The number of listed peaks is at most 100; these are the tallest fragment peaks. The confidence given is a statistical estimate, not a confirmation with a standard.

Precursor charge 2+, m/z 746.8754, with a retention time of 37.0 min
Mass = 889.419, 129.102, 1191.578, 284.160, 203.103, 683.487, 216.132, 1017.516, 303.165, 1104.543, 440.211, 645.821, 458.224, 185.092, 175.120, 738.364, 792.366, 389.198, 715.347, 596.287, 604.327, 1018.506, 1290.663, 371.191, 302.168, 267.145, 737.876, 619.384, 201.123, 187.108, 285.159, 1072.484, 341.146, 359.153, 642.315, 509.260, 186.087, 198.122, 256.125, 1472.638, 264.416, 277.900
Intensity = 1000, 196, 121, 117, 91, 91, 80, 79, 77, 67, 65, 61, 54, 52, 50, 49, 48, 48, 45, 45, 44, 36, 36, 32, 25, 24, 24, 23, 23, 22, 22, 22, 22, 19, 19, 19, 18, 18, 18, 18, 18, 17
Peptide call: TTVSSKPGGC[+57.0215]ETIR (0.99)
Mass error: +0.7 ppm | Matched intensity: 77% | Backbone bonds with an ion: 7 of 13 | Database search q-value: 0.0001 | Species: Rhizobium johnstonii | Precursor neutral mass: 1491.736 Da | Residues the ladder does not order: G8-I13
What each peak is:
y1	175.120
b2-H2O	185.092
internal VS	187.108
internal SK-H2O	198.122
internal TV	201.123
b2	203.103
internal SK	216.132
b3-H2O	284.160
b3	302.168
internal SSK	303.165
b4-H2O	371.191
b4	389.198
b5-H2O	458.224
y9++	509.260
y11++	596.287
b6	604.327
y12++	645.821
precursor-H2O++	737.876
precursor-NH3++	738.364
y7	792.366
y8	889.419
y9	1017.516
y10	1104.543
y11	1191.578
y12	1290.663

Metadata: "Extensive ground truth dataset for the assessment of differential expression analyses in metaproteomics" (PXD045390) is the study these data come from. Protein cleavage by trypsin. Run on Orbitrap Exploris 480, fragmented with HCD.